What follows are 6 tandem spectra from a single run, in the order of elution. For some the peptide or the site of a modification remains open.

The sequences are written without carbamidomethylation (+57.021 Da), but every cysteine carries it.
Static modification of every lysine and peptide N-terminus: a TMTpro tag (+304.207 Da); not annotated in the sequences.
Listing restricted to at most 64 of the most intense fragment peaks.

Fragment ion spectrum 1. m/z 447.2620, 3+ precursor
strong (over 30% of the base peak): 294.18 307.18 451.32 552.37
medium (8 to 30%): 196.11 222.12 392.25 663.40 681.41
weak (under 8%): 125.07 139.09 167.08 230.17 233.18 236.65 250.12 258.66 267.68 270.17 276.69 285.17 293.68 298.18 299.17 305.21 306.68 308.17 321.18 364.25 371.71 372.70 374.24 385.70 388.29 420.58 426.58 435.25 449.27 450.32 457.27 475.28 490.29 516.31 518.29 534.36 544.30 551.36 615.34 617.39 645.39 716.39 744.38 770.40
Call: ST[Dehydrated]SPETK 0.75; STS[Dehydrated]PETK 0.10; S[Dehydrated]TSPETK 0.05
The site of the modification is ambiguous.
Protein: Rho GTPase-activating protein 21 (ARHGAP21, Q5T5U3) | Position in protein: 1566-1572
Interpreted peaks under the best match: y(2)-H2O++ 267.68, y(2)++ 276.69, whole tag 305.21, a(1) 364.25, b(1) 392.25, y(1) 451.32, b(2)-H2O 457.27, b(2) 475.28, y(2)-H2O 534.36, b(3)-H2O 544.30, y(2) 552.37, y(3)-H2O 663.40, y(3) 681.41, b(5)-H2O 770.40

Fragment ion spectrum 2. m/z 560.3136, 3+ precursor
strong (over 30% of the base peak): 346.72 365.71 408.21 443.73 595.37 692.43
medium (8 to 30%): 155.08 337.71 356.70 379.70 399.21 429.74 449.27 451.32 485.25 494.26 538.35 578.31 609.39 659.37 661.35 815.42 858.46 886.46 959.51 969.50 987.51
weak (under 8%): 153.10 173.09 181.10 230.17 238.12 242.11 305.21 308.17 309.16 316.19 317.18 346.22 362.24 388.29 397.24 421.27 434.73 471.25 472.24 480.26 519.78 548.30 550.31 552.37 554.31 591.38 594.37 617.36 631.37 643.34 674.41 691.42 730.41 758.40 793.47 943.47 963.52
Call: GSET[Dehydrated]PGATPGSK 0.90
Error: +0.4 ppm | Bonds covered: 11 of 11 | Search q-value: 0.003 | Protein: Splicing factor 3B subunit 1 (SF3B1, O75533) | Position in protein: 241-252
Interpreted peaks: T[Dehydrated]P-CO internal 153.10, PG internal 155.08, AT internal 173.09, T[Dehydrated]P internal 181.10, T[Dehydrated]PG internal 238.12, PGS internal 242.11, whole tag 305.21, T[Dehydrated]PGA internal 309.16, y(4)-H2O++ 337.71, y(4)++ 346.72, b(1) 362.24, y(5)++ 397.24, a(2) 421.27, b(2) 449.27, y(1) 451.32, y(2) 538.35, a(3) 550.31, precursor-H2O+++ 554.31, b(3) 578.31, y(3) 595.37, b(4)-H2O 643.34, b(4) 661.35, y(4)-H2O 674.41, y(4) 692.43, a(5) 730.41, b(5) 758.40, y(5) 793.47, b(6) 815.42, a(7) 858.46, b(7) 886.46, a(8) 959.51, b(8)-H2O 969.50, b(8) 987.51

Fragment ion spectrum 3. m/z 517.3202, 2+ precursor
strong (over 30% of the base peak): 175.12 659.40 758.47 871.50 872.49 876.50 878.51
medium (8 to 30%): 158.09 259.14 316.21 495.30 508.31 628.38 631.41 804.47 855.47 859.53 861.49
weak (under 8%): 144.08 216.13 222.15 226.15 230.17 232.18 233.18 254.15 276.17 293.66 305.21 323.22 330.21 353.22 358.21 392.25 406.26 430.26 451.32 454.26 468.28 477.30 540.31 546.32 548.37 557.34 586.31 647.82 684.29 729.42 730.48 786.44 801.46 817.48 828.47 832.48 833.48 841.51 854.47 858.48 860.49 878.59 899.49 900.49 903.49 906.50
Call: TAS[Dehydrated]LVTR 0.90
Error: +0.6 ppm | Bonds covered: 6 of 6 | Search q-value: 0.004 | Protein: Serine/threonine-protein kinase TAO1 (TAOK1, Q7L7X3) | Position in protein: 443-449
Interpreted peaks: y(1)-NH3 158.09, y(1) 175.12, AS[Dehydrated]L internal 254.15, y(2)-NH3 259.14, y(2) 276.17, whole tag 305.21, AS[Dehydrated]LV internal 353.22, y(3)-NH3 358.21, b(1) 406.26, b(2) 477.30, precursor-H2O++ 508.31, y(5)-NH3 540.31, b(3) 546.32, y(5) 557.34, y(6) 628.38, a(4) 631.41, b(4) 659.40, a(5) 730.48, b(5) 758.47, b(6)-H2O 841.51

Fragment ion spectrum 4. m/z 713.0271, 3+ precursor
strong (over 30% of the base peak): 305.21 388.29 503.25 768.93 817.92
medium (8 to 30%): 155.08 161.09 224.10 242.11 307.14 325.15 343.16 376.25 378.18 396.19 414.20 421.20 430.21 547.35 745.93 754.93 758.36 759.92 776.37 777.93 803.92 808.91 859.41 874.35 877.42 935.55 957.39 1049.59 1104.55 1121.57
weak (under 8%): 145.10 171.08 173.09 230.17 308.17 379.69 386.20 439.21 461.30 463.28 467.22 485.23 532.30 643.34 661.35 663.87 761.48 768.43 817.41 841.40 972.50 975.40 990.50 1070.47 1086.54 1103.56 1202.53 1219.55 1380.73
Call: ASS[Phospho]EDTLNKPGSTAA 0.95
Error: -0.1 ppm | Bonds covered: 8 of 14 | Protein: Cytospin-B (SPECC1, Q5M775) | Position in protein: 53-67
Interpreted peaks: TA-CO internal 145.10, PG internal 155.08, y(2) 161.09, TA internal 173.09, PGS-H2O internal 224.10, PGS internal 242.11, whole tag 305.21, PGST internal 343.16, b(1) 376.25, PGSTA internal 414.20, b(2) 463.28, y(6)-H2O 485.23, y(6) 503.25, b(3)-H3PO4 532.30, NK internal 547.35, b(4)-H3PO4 661.35, TLNK internal 761.48, b(9)-H3PO4++ 768.93, b(5)-H3PO4 776.37, b(9)-H2O++ 808.91, b(9)++ 817.92, b(5) 874.35, b(6)-H3PO4 877.42, y(7) 935.55, b(6)-H2O 957.39, b(6) 975.40, b(7)-H3PO4 990.50, y(8) 1049.59, b(7)-H2O 1070.47, b(8)-H3PO4 1104.55, b(8) 1202.53

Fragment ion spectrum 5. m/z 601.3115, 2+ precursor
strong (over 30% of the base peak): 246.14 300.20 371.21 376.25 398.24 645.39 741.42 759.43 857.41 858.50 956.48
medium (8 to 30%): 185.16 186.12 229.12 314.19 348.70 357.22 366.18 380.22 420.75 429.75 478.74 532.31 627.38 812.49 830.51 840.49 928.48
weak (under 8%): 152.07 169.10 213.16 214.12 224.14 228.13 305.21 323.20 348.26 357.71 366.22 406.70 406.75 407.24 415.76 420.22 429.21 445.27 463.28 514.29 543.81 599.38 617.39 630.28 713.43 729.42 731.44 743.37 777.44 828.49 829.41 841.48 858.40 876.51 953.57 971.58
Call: ASS[Phospho]LNVLN 0.99
Error: +0.7 ppm | Bonds covered: 6 of 7 | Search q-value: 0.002
Interpreted peaks: VL-CO internal 185.16, NV-CO internal 186.12, VL internal 213.16, NV internal 214.12, y(2)-H2O 228.13, y(2)-NH3 229.12, y(2) 246.14, whole tag 305.21, a(1) 348.26, b(1) 376.25, b(2)-H2O 445.27, b(2) 463.28, b(3)-H3PO4 532.31, b(3) 630.28, b(4)-H3PO4 645.39, b(4) 743.37, b(5)-H3PO4 759.43, a(5) 829.41, b(5) 857.41, b(6)-H3PO4 858.50, a(6) 928.48, b(6) 956.48, b(7)-H3PO4 971.58

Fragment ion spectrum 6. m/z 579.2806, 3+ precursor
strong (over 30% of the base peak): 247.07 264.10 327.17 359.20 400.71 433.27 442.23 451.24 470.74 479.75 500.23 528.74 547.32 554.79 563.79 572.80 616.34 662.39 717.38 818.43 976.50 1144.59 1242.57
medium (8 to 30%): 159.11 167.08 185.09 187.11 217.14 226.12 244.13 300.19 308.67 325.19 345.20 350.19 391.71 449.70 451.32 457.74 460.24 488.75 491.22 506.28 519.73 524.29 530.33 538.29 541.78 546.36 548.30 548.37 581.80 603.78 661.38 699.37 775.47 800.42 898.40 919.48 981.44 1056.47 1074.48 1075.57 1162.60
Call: QNS[Phospho]TTTGVSVIMN 0.98
Error: +0.9 ppm | Bonds covered: 4 of 12 | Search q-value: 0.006 | Protein: Serine/threonine-protein kinase DCLK2 (DCLK2, Q8N568) | Position in protein: 680-692
Interpreted peaks: GVS-H2O internal 226.12, GVS internal 244.13, y(2)-NH3 247.07, y(2) 264.10, SVI internal 300.19, TTGV internal 359.20, b(1) 433.27, b(2) 547.32, b(3)-H3PO4 616.34, b(4)-H3PO4 717.38, b(5)-H3PO4 818.43, b(5)-H2O 898.40, b(6)-H3PO4 919.48, b(7)-H3PO4 976.50, b(7)-H2O 1056.47, b(7) 1074.48, b(8)-H3PO4 1075.57, b(9)-H3PO4 1162.60, b(9)-H2O 1242.57

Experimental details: This sample is of Homo sapiens origin. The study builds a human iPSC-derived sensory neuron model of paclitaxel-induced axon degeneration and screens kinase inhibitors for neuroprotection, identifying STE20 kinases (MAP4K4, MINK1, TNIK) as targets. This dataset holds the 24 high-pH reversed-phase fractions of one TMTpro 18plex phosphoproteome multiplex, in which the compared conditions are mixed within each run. SDS lysis, reduction/alkylation, methanol/chloroform precipitation, Lys-C/trypsin digestion, Fe-NTA phosphopeptide enrichment, TMTpro 18plex labelling, high-pH reversed-phase fractionation into 24 fractions, LC-MS/MS on Orbitrap Ascend. Experimental condition: run type: fraction series; extract: Fe-NTA phosphopeptide enrichment; fraction: 14. The proteins were cleaved with trypsin. These are HCD spectra acquired on Orbitrap Ascend.